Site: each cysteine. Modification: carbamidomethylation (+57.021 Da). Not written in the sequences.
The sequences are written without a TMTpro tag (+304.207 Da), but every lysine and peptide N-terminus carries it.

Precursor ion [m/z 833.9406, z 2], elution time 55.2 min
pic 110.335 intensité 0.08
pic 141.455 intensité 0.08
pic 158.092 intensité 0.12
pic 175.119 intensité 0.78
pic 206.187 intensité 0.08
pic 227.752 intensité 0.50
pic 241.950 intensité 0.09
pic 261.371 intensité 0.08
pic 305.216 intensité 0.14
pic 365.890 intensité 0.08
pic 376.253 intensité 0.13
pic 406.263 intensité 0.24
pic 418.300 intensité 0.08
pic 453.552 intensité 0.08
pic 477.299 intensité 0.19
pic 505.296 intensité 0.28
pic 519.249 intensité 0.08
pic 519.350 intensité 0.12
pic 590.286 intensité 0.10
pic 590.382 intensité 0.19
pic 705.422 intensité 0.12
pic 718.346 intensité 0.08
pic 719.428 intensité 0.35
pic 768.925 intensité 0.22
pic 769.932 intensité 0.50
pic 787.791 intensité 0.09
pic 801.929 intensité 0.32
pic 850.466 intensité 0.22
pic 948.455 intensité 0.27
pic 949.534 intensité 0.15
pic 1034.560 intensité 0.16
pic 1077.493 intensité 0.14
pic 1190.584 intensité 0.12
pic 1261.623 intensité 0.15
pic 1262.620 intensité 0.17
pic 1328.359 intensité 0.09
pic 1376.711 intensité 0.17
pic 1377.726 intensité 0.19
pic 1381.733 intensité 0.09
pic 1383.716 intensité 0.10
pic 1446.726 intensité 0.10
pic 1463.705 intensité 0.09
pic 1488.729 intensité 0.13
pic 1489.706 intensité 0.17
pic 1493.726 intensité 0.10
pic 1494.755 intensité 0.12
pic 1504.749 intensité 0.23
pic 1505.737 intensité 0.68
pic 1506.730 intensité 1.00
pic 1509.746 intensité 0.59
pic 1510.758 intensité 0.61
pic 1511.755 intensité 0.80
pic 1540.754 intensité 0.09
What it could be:
#1 TALEMVQAAGTDR - almost certain, 99%
Calculated mass: 1665.8681 Da; Precursor error: -0.8 ppm; Explained intensity: 31%; Cleavages seen: 10 of 12; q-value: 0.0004; Species: Homo sapiens; Order not shown by the fragments: A9-T11
Annotation:
  158.092 y_1-NH3+
  175.119 y_1+
  305.216 intact tag
  406.263 b_1+
  477.299 b_2+
  519.249 y_5+
  590.286 y_6+
  590.382 b_3+
  718.346 y_7+
  719.428 b_4+
  850.466 b_5+
  948.455 y_9+
  949.534 b_6+
  1077.493 y_10+
  1190.584 y_11+
  1261.623 y_12+
  1262.620 y_12+ isotope
  1377.726 b_11+

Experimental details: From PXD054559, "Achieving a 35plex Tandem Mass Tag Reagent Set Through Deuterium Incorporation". The sample was obtained from Homo sapiens. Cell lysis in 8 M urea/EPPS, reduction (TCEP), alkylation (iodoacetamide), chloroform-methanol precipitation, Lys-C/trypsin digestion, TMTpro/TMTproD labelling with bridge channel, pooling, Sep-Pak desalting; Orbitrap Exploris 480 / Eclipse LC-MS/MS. The proteins had been digested by trypsin. Fragmentation used: HCD.